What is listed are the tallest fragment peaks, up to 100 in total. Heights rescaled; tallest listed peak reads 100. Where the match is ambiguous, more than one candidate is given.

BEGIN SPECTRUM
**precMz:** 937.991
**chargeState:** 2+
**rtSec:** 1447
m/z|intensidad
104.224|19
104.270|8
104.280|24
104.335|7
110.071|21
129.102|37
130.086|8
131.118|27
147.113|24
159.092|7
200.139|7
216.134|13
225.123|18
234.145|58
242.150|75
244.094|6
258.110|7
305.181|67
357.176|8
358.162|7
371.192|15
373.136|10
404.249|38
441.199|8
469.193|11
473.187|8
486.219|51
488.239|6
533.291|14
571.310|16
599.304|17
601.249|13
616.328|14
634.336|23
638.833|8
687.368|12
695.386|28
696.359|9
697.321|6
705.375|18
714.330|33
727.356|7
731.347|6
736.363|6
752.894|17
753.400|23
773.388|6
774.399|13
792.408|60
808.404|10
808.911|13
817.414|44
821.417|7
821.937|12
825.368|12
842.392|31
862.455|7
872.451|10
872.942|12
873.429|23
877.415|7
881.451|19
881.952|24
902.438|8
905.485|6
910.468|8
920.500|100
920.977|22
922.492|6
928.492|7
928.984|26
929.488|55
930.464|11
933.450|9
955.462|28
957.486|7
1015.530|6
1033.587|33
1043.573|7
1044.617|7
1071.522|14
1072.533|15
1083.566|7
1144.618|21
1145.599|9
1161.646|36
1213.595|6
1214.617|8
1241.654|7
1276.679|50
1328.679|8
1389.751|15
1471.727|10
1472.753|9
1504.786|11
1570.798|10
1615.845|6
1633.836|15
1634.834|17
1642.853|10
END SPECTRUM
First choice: LQEDIDQIKSATEVASK, probability 99%
Calculated monoisotopic mass: 1873.9633 Da; Share of listed intensity explained: 77%; Protein: Uncharacterized protein (Amuc_1230, B2URH0); Location: 144-160; Taxon: Akkermansia muciniphila; Neutral mass: 1873.967 Da; Order taken from the database: none
Fragment ions: 129.10 y1-H2O; 130.09 y1-NH3; 147.11 y1; 216.13 y2-H2O; 225.12 b2-NH3; 234.15 y2; 242.15 b2; 244.09 int DQ; 258.11 int QE; 305.18 y3; 357.18 int IDQ; 358.16 int EDI; 371.19 b3; 373.14 int QED; 404.25 y4; 469.19 b4-NH3; 473.19 int EDID; 486.22 b4; 533.29 y5; 571.31 a5; 599.30 b5; 616.33 y6-H2O; 634.34 y6; 638.83 y12++; 687.37 y7-H2O; 695.39 y13++; 705.38 y7; 714.33 b6; 727.36 b13-H2O++; 736.36 b13++; 752.89 y14++; 753.40 y14++ isotope; 774.40 y8-H2O; 792.41 y8; 808.40 y15-H2O++; 808.91 y15-NH3++; 817.41 y15++; 821.42 b15++; 825.37 b7-NH3; 842.39 b7; 872.45 y16-H2O++; 872.94 y16-NH3++; 881.45 y16++; 881.95 y16++ isotope; 920.50 y9; 928.98 prec-H2O++; 929.49 prec-NH3++; 955.46 b8; 1033.59 y10; 1083.57 b9; 1144.62 y11-NH3; 1161.65 y11; 1241.65 b11; 1276.68 y12; 1389.75 y13; 1471.73 b13; 1504.79 y14; 1570.80 b14; 1633.84 y15; 1634.83 y15 isotope

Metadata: The specimen is from Akkermansia muciniphila ATCC BAA-835. The protease used was trypsin. Recorded with HCD fragmentation (instrument: Orbitrap Exploris 480).